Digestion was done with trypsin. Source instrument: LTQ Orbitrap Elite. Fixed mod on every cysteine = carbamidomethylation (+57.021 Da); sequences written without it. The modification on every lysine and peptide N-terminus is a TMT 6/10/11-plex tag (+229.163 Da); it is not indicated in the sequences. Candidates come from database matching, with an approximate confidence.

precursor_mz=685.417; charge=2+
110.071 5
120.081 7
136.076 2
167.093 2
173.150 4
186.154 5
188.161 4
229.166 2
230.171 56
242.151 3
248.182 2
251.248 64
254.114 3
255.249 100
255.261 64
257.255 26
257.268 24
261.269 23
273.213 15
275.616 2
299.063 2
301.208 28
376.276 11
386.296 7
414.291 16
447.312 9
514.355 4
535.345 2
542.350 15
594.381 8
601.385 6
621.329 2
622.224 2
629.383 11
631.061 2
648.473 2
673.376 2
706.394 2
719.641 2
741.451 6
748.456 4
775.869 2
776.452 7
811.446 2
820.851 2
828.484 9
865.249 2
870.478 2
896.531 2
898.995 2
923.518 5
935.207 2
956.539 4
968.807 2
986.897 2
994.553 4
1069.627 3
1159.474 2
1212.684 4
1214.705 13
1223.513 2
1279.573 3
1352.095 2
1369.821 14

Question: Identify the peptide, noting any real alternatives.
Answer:
  ALQSFFAK - 99%

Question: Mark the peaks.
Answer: y1 at 376.276 | y2 at 447.312 | y3 at 594.381 | y4 at 741.451 | y5 at 828.484 | y6 at 956.539 | y7 at 1069.627 | b1 at 301.208 | b2 at 414.291 | b3 at 542.350 | b4 at 629.383 | b5 at 776.452 | b6 at 923.518 | b7 at 994.553 | a1 at 273.213 | a2 at 386.296 | a3 at 514.355 | a4 at 601.385 | a5 at 748.456 | parent at 1369.821 | immonium F at 120.081 | tag ion at 230.171